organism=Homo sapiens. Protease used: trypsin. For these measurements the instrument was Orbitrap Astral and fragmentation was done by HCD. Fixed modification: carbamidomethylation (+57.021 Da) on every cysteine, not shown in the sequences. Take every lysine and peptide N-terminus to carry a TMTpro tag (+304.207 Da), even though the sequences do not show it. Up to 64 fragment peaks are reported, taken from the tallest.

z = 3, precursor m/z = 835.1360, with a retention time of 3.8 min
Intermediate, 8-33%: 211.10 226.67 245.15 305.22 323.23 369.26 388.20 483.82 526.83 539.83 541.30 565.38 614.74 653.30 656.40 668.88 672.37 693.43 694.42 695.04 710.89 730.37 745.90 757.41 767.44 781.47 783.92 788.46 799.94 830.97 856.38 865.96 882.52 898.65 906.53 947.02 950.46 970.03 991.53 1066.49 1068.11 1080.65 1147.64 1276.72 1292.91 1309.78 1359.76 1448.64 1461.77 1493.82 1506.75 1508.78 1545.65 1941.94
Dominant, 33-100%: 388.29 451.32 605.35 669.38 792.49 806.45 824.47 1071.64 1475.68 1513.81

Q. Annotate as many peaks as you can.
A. 369.26 b1++, 451.32 y1+, 605.35 b5++, 669.38 b6++, 792.49 y4+, 906.53 y5+, 970.03 b11++, 1080.65 b4+, 1359.76 y9-CH4SO+

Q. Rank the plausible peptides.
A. KEVDEQM[Oxidation]LNVQNK
Chance of being right: 99%
Next best: none

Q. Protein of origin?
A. Tubulin beta-4B chain (TUBB4B, P68371), residues 324 to 336; number of other genes with the same peptide: 3.

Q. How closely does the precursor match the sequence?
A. Calculated m/z: 835.1384; error: -2.9 ppm.

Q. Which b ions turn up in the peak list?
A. b1, b4, b5, b6 and b11.